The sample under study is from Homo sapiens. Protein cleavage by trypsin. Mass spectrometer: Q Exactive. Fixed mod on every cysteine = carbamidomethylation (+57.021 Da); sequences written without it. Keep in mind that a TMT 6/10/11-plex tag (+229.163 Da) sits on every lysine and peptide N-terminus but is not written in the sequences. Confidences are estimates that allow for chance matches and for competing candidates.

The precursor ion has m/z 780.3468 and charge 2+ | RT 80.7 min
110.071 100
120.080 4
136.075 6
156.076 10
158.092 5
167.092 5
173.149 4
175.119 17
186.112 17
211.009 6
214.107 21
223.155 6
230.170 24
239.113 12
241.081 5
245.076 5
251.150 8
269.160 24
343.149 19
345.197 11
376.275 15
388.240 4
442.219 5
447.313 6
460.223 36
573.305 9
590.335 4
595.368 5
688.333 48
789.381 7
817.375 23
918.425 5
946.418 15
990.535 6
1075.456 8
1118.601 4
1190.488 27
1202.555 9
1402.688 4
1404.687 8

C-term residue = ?
Leucine or isoleucine, written L/I.

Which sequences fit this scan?
  DDLDEEEDTHL	99%

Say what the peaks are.
110.071 [imm H], 230.170 [tag ion], 239.113 [TH internal], 245.076 [DE internal], 251.150 [y2-H2O], 269.160 [y2], 345.197 [b1], 460.223 [b2], 573.305 [b3], 688.333 [b4], 789.381 [a5], 817.375 [b5], 918.425 [a6], 946.418 [b6], 1075.456 [b7], 1190.488 [b8]

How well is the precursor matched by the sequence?
The computed m/z is 780.3492; the error is therefore -3.0 ppm.

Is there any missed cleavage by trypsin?
Missed cleavages: none.